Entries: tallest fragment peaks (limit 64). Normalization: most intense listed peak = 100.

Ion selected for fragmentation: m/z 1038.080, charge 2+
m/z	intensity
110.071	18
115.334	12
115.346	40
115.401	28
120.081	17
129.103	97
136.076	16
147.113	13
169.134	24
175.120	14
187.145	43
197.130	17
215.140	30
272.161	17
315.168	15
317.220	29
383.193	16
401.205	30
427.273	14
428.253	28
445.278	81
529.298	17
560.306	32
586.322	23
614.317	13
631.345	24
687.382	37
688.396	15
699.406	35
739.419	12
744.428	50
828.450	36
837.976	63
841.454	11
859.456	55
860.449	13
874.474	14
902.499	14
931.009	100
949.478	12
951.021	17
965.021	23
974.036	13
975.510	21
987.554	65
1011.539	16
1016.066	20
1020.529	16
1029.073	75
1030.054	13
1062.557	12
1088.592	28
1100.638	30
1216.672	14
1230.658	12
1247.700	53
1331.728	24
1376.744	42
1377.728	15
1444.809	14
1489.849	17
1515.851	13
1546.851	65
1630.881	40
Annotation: y17^2 931.009, y1-H2O 129.103, y4 445.278, prec-H2O^2 1029.073, y14 1546.851, y9 987.554, y15^2 837.976, y8 859.456, y11 1247.700, y7 744.428, a2 187.145, y12 1376.744, b15 1630.881, b8 828.450, b7 699.406, y5 560.306, y10 1100.638, b2 215.140, b4 401.205, y3 317.220, b10 1088.592, y4-NH3 428.253, y6 631.345, b12 1331.728, b18^2 965.021, b6 586.322, b9 975.510, b2-H2O 197.130, b3 272.161, imm. F 120.081, b5 529.298, y13 1489.849, b4-H2O 383.193, int GEK 315.168, b13 1444.809, y16^2 902.499, y1 147.113, y6-NH3 614.317, b14 1515.851, y8-H2O 841.454
Best hit: TIGEKGLEFLKDLADQGLK (99%)
Elemental formula: C93H155N23O30 | Monoisotopic mass: 2074.1310 Da | Intensity explained: 77% | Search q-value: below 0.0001 | Protein match: Phosphomevalonate dehydratase large subunit (MMP1663, Q6LWP6) | Location: 53-71 | Taxon: Methanococcus maripaludis | Stretches of unproven order: T1-I2, G17-L18

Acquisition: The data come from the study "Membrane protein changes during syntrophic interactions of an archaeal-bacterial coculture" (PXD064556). Species listed for the study: Nitratidesulfovibrio vulgaris str. Hildenborough and Methanococcus maripaludis S2. Recorded for this sample: treatment: monoculture; material: whole cells; medium: CCMA medium, anaerobic, 37 °C; time: stationary phase. enzyme=trypsin. MS instrument: Orbitrap Exploris 480 | fragmentation: HCD.